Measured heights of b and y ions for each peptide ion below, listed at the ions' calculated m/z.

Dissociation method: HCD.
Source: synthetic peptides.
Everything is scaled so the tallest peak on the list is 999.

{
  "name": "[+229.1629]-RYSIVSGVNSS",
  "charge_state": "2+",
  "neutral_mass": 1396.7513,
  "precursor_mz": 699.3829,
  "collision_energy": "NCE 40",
  "peakList": {"106.0499": [80, "y1"], "193.0819": [290, "y2"], "307.1248": [70, "y3"], "386.2713": [180, "b1"], "424.7632": [230, "b5²⁺"], "468.2792": [370, "b6²⁺"], "496.7899": [999, "b7²⁺"], "546.3242": [260, "b8²⁺"], "549.3347": [40, "b2"], "603.3456": [380, "b9²⁺"], "636.3667": [140, "b3"], "749.4507": [250, "b4"], "848.5192": [140, "b5"], "935.5512": [100, "b6"], "992.5726": [559, "b7"], "1091.6411": [70, "b8"], "1205.6840": [40, "b9"]}
}

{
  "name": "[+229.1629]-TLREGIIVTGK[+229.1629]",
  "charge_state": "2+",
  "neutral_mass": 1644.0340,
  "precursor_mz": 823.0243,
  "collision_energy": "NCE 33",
  "peakList": {"331.2179": [549, "b1"], "376.2757": [999, "y1"], "433.2972": [689, "y2"], "444.3019": [140, "b2"], "534.3448": [969, "y3"], "556.3555": [130, "b8²⁺"], "600.4031": [360, "b3"], "606.8793": [160, "b9²⁺"], "633.4133": [579, "y4"], "657.9189": [280, "y10²⁺"], "729.4457": [220, "b4"], "746.4974": [509, "y5"], "899.5512": [170, "b6"], "916.6029": [450, "y7"], "1012.6353": [170, "b7"], "1045.6455": [300, "y8"], "1111.7036": [270, "b8"], "1269.7728": [200, "b10"], "1314.8307": [120, "y10"]}
}

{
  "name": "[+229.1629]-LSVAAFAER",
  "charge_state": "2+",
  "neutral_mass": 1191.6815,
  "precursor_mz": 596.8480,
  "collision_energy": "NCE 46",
  "peakList": {"175.1190": [999, "y1"], "304.1616": [80, "y2"], "343.2543": [290, "b1"], "375.1987": [80, "y3"], "382.2085": [20, "y7²⁺"], "430.2863": [490, "b2"], "522.2671": [60, "y4"], "529.3547": [519, "b3"], "593.3042": [80, "y5"], "600.3918": [959, "b4"], "664.3413": [110, "y6"], "671.4290": [709, "b5"], "763.4097": [60, "y7"], "818.4974": [110, "b6"], "850.4418": [180, "y8"], "889.5345": [20, "b7"]}
}

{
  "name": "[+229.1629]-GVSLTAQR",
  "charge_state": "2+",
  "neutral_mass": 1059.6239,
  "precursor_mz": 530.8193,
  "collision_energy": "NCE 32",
  "peakList": {"175.1190": [999, "y1"], "287.1917": [150, "b1"], "303.1775": [40, "y2"], "374.2146": [60, "y3"], "386.2601": [250, "b2"], "473.2921": [230, "b3"], "475.2623": [80, "y4"], "586.3762": [450, "b4"], "588.3464": [80, "y5"], "675.3784": [280, "y6"], "687.4238": [669, "b5"], "758.4610": [579, "b6"], "774.4468": [130, "y7"], "886.5195": [569, "b7"]}
}

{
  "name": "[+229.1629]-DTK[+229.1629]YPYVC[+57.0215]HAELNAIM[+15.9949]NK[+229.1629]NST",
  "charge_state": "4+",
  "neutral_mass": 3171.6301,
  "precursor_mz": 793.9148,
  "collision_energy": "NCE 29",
  "peakList": {"345.1971": [320, "b1"], "483.7867": [38, "b4²⁺"], "541.6182": [57, "b9³⁺"], "565.2972": [113, "b10³⁺"], "608.3115": [283, "b11³⁺"], "613.8447": [38, "b6²⁺"], "646.0062": [94, "b12³⁺"], "663.3789": [75, "b7²⁺"], "684.0204": [207, "b13³⁺"], "707.6995": [207, "b14³⁺"], "743.3942": [151, "b8²⁺"], "745.3942": [38, "b15³⁺"], "792.4413": [57, "y5"], "794.4060": [999, "b16³⁺"], "811.9237": [38, "b9²⁺"], "847.4423": [38, "b10²⁺"], "911.9636": [38, "b11²⁺"], "939.4767": [38, "y6"], "1025.5271": [19, "b13²⁺"]}
}

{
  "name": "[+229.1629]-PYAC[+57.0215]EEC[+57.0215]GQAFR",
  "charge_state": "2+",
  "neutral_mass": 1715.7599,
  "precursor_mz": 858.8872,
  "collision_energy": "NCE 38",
  "peakList": {"175.1190": [999, "y1"], "322.1874": [176, "y2"], "327.2230": [59, "b1"], "393.2245": [235, "y3"], "490.2863": [823, "b2"], "521.2831": [88, "y4"], "561.3234": [705, "b3"], "578.3045": [294, "y5"], "721.3541": [529, "b4"], "738.3351": [705, "y6"], "850.3967": [823, "b5"], "867.3777": [500, "y7"], "979.4393": [735, "b6"], "996.4203": [206, "y8"], "1139.4698": [206, "b7"], "1156.4510": [294, "y9"], "1196.4913": [206, "b8"], "1227.4882": [353, "y10"], "1324.5499": [147, "b9"], "1390.5514": [206, "y11"], "1395.5870": [59, "b10"]}
}

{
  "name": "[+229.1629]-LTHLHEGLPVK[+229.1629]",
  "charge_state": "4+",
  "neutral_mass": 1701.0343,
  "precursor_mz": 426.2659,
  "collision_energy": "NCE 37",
  "peakList": {"286.7021": [100, "y3²⁺"], "291.1841": [50, "b3²⁺"], "320.8537": [20, "b6³⁺"], "339.8608": [60, "b7³⁺"], "343.2543": [50, "b1"], "347.7261": [20, "b4²⁺"], "376.2757": [999, "y1"], "416.2556": [220, "b5²⁺"], "444.3019": [100, "b2"], "475.3441": [390, "y2"], "480.7769": [240, "b6²⁺"], "509.2876": [869, "b7²⁺"], "565.8296": [110, "b8²⁺"], "572.3969": [150, "y3"], "581.3608": [360, "b3"], "694.4449": [350, "b4"], "831.5038": [10, "b5"]}
}

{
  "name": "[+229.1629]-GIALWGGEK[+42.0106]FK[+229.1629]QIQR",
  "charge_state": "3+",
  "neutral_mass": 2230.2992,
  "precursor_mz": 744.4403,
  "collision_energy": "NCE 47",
  "peakList": {"175.1190": [430, "y1"], "287.1917": [639, "b1"], "303.1775": [90, "y2"], "400.2757": [649, "b2"], "416.2616": [80, "y3"], "451.2927": [20, "y5²⁺"], "471.3128": [999, "b3"], "544.3202": [90, "y4"], "584.3969": [539, "b4"], "770.4763": [70, "b5"], "827.4977": [70, "b6"], "884.5192": [70, "b7"], "901.5781": [30, "y5"], "908.5297": [20, "b12²⁺"], "1013.5618": [70, "b8"], "1048.6465": [60, "y6"], "1183.6672": [30, "b9"], "1218.7520": [40, "y7"], "1647.9169": [30, "y11"]}
}

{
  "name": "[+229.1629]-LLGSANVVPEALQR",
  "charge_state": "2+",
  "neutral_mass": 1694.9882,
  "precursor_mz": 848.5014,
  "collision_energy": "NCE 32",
  "peakList": {"175.1190": [380, "y1"], "303.1775": [60, "y2"], "343.2543": [999, "b1"], "416.2616": [50, "y3"], "456.3383": [589, "b2"], "487.2987": [490, "y4"], "513.3598": [230, "b3"], "600.3918": [200, "b4"], "616.3413": [20, "y5"], "671.4290": [160, "b5"], "713.3940": [599, "y6"], "785.4719": [350, "b6"], "812.4625": [220, "y7"], "884.5403": [430, "b7"], "911.5309": [80, "y8"], "983.6087": [609, "b8"], "1025.5739": [130, "y9"], "1096.6110": [110, "y10"], "1183.6429": [100, "y11"], "1209.7041": [80, "b10"], "1240.6644": [400, "y12"], "1280.7412": [30, "b11"], "1353.7485": [370, "y13"], "1393.8252": [30, "b12"], "1521.8838": [50, "b13"]}
}

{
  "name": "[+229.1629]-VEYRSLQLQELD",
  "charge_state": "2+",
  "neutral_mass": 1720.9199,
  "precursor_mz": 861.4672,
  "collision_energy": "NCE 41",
  "peakList": {"134.0448": [145, "y1"], "247.1288": [193, "y2"], "329.2386": [516, "b1"], "458.2812": [725, "b2"], "489.2845": [113, "b6²⁺"], "553.3138": [999, "b7²⁺"], "609.8558": [435, "b8²⁺"], "621.3445": [451, "b3"], "673.8851": [999, "b9²⁺"], "738.4064": [693, "b10²⁺"], "777.4457": [193, "b4"], "794.9484": [81, "b11²⁺"], "864.4777": [113, "b5"], "977.5618": [370, "b6"], "1101.5898": [81, "y9"], "1105.6204": [370, "b7"], "1218.7043": [258, "b8"], "1264.6532": [435, "y10"], "1346.7629": [97, "b9"], "1393.6958": [210, "y11"], "1475.8055": [113, "b10"]}
}

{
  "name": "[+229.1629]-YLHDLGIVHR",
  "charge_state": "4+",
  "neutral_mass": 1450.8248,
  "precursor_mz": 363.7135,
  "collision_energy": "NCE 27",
  "peakList": {"156.5926": [110, "y2²⁺"], "175.1190": [220, "y1"], "206.1268": [100, "y3²⁺"], "262.6688": [10, "y4²⁺"], "291.1795": [40, "y5²⁺"], "312.1779": [569, "y2"], "316.1788": [30, "y8³⁺"], "322.1919": [150, "b3²⁺"], "347.7216": [30, "y6²⁺"], "379.7054": [589, "b4²⁺"], "393.2336": [190, "b1"], "405.2350": [30, "y7²⁺"], "411.2463": [330, "y3"], "436.2474": [170, "b5²⁺"], "464.7581": [999, "b6²⁺"], "473.7645": [50, "y8²⁺"], "506.3176": [300, "b2"], "521.3002": [40, "b7²⁺"], "524.3303": [30, "y4"], "581.3518": [160, "y5"], "643.3765": [30, "b3"], "694.4359": [20, "y6"], "758.4034": [40, "b4"], "809.4628": [20, "y7"], "928.5090": [50, "b6"]}
}

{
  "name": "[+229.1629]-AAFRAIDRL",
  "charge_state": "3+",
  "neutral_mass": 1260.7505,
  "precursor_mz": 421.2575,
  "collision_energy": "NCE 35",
  "peakList": {"132.1019": [60, "y1"], "288.2030": [480, "y2"], "301.2073": [260, "b1"], "338.2106": [360, "b4²⁺"], "372.2444": [969, "b2"], "373.7292": [110, "b5²⁺"], "403.2299": [420, "y3"], "430.2712": [170, "b6²⁺"], "445.7640": [20, "y7²⁺"], "481.2825": [110, "y8²⁺"], "487.7847": [999, "b7²⁺"], "516.3140": [280, "y4"], "519.3129": [350, "b3"], "587.3511": [450, "y5"], "974.5621": [20, "b7"]}
}